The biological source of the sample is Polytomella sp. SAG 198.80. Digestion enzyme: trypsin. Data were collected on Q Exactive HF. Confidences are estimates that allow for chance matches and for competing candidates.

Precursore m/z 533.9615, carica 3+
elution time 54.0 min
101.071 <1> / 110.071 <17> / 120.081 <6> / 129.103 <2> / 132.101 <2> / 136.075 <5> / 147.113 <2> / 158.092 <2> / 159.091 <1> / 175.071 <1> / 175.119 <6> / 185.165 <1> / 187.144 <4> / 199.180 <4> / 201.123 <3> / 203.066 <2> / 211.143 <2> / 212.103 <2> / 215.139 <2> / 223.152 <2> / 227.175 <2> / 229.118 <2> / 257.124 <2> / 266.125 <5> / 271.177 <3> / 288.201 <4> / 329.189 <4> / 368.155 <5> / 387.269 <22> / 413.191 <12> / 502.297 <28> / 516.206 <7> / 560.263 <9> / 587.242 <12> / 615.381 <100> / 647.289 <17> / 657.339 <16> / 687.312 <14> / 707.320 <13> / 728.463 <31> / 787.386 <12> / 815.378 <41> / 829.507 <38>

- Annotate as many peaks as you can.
  y1 +R 175.119
y2 +I 288.201
y3 +V 387.269
y4 +D 502.297
y5 +L 615.381
y6 +I 728.463
y7 +T 829.507
b2 +SD 203.066
b5 +QNA 516.206
b6 +A 587.242
y1-17 158.092
y2-17 271.177
a2 175.071
internal-LT-28 187.144
internal-IL-28 199.180
internal-LD-28 201.123
internal-LT 215.139
internal-IL 227.175
internal-LD 229.118
internal-NAA 257.124
imm Q 101.071

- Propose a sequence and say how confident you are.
  SDQNAAALTILDVIR
Certainty: 99%